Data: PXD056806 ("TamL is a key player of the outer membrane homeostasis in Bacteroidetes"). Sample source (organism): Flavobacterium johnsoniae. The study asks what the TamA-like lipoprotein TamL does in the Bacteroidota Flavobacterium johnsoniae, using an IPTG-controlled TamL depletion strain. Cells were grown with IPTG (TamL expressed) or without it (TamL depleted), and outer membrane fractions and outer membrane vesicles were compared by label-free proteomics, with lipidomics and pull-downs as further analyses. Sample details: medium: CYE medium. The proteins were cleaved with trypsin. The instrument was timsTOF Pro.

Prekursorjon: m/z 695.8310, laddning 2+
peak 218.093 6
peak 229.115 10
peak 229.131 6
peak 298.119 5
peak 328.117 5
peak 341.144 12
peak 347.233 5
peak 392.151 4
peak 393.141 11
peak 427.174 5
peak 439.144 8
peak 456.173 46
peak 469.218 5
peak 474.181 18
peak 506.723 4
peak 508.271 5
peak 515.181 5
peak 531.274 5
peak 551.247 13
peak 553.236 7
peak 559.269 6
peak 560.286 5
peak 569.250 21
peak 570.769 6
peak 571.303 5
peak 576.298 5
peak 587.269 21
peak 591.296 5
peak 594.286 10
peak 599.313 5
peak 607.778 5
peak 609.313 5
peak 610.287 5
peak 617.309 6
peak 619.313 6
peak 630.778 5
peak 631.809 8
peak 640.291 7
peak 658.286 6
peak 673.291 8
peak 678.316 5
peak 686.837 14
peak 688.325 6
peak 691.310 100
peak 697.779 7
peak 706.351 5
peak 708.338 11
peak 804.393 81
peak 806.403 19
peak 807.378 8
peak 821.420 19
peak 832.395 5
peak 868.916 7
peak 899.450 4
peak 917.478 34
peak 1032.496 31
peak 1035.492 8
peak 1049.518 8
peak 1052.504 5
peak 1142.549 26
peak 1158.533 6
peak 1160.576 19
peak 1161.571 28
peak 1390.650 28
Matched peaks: y3 +TVK 347.23, y5 +SC[+57.0215] 594.29, y6 +N[-17.0265] 691.31, y7 +L 804.39, y8 +L 917.48, y9 +D 1032.50, y10 +Q 1160.58, b4 474.18, b5 +L 587.27, y6-H2O 673.29, y8-H2O 899.45, y10-H2O 1142.55, b3-H2O 341.14, b4-H2O 456.17, b5-H2O 569.25, a5 559.27, parent-H2O++ 686.84, parent 1390.65
Matches:
1. ETQDLLN[-17.0265]SC[+57.0215]TVK [0.75]
Precursor neutral mass: 1389.647 Da